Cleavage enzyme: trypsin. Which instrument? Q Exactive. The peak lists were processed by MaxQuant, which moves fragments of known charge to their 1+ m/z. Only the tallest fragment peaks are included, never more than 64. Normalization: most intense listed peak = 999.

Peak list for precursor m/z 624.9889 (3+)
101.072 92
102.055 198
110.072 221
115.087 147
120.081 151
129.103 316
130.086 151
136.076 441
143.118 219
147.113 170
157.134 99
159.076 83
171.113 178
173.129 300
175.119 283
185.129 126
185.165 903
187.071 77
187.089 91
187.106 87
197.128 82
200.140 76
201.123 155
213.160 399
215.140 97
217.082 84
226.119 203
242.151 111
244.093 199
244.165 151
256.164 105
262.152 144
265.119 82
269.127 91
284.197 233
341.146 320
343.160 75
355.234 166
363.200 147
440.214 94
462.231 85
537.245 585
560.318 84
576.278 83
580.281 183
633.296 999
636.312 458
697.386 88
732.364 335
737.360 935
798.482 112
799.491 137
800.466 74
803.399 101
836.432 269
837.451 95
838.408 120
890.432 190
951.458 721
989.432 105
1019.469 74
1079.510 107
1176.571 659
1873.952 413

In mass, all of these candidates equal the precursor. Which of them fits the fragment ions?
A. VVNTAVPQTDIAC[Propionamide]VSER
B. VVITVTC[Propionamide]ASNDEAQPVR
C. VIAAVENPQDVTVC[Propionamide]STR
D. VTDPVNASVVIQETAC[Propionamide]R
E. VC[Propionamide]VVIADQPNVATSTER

Option: C; peptide: VIAAVENPQDVTVC[Propionamide]STR.

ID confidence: 90%
Assignments: imm Q 101.072, imm E 102.055, internal-AV-CO 143.118, internal-IA-CO 157.134, internal-AV 171.113, internal-VT-CO 173.129, y_1+ 175.119, internal-IA 185.129, a_2+ 185.165, internal-VT 201.123, b_2+ 213.160, internal-PQ 226.119, internal-AAV 242.151, internal-EN 244.093, internal-IAA 256.164, y_4++ 269.127, b_3+ 284.197, internal-ENP 341.146, internal-VEN 343.160, b_4+ 355.234, y_3+ 363.200, internal-VENP 440.214, y_4+ 537.245, y_10-NH3++ 580.281, y_5+ 636.312, b_7+ 697.386, y_6+ 737.360, y_7+ 836.432, y_8+ 951.458, y_9+ 1079.510, y_10+ 1176.571